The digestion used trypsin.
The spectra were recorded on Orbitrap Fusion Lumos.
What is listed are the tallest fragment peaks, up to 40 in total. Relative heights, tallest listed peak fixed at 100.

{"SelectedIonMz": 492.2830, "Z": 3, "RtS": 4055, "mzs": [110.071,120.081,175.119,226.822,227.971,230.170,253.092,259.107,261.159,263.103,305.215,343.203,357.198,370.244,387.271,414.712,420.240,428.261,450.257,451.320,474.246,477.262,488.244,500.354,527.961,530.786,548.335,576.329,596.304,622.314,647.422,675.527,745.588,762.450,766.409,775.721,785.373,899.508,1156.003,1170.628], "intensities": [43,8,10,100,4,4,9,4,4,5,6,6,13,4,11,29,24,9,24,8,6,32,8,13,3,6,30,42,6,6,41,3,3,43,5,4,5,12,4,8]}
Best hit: [TMTpro]-N[Deamidated]GVHDFILVR
Assignment confidence: secure, 99%
Formula: C61[13C]7H108N16[15N]2O18
Calculated monoisotopic mass: 1473.8265 Da
Intensity explained: 68%
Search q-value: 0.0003
Labelled peaks:
110.071 Imm-H
120.081 Imm-F
175.119 y1
253.092 int HD
261.159 int FI
263.103 int DF
305.215 intact tag
357.198 b4(2+)
370.244 y3-NH3
387.271 y3
414.712 b5(2+)
420.240 b1
450.257 y7(2+)
477.262 b2
488.244 b6(2+)
500.354 y4
548.335 a3
576.329 b3
647.422 y5
762.450 y6
899.508 y7